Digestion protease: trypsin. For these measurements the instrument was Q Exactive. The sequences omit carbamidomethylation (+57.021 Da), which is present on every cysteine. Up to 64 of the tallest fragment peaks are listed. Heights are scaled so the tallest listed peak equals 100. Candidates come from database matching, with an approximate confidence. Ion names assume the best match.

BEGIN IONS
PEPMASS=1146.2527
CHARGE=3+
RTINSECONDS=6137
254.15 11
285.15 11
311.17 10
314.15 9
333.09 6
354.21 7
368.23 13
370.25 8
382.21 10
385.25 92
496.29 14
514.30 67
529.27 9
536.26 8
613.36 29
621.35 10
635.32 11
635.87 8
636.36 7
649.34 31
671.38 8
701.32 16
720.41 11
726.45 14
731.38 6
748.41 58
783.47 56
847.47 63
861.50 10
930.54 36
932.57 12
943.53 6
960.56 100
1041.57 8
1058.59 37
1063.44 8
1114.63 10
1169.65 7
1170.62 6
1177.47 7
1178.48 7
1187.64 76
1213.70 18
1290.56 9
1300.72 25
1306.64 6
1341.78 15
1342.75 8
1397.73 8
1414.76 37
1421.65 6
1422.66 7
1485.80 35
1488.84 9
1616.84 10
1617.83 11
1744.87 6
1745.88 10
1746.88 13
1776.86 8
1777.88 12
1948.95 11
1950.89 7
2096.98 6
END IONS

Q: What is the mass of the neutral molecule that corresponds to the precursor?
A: It comes to 3435.736 Da, via (m/z − 1.00728) × 3.

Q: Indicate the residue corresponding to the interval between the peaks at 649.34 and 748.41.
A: The two peaks differ by 99.07; this matches valine (V), residue mass 99.07.

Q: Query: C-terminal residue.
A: Arginine, symbol R.

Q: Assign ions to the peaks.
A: y3 = 385.25, y4 = 514.30, y5 = 613.36, y6 = 726.45, y7 = 783.47, y8 = 930.54, y9 = 1058.59, y10 = 1187.64, y11 = 1300.72, y12 = 1414.76, y13 = 1485.80, y14 = 1616.84, y15 = 1776.86, b7 = 649.34, b8 = 748.41, b9 = 847.47, b10 = 960.56, b12 = 1114.63, b13 = 1213.70, b14^2+ = 635.87, b15^2+ = 671.38, b16 = 1488.84, y3-NH3 = 368.23, y4-H2O = 496.29, y9-NH3 = 1041.57, y10-NH3 = 1170.62, y12-NH3 = 1397.73, b8-NH3 = 731.38, b10-NH3 = 943.53, a7 = 621.35, a8 = 720.41, internal PGV = 254.15, internal IGN = 285.15, internal PGVG = 311.17, internal GDC = 333.09, internal PGVGA = 382.21, internal PGVGAF = 529.27

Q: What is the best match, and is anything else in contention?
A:
  VIGNAGHVVLPGVGAFGDCMANIEQFGLVEPIR	99%

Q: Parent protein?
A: Imidazole glycerol phosphate synthase subunit HisH (hisH, A0A0K2G8K5), residues 34 to 66.

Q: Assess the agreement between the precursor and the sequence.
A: The computed m/z is 1146.2550; the error is therefore -2.0 ppm.

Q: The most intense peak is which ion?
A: m/z 960.56 is assigned as b10, that is, the first 10 residues (VIGNAGHVVL), charge 1+.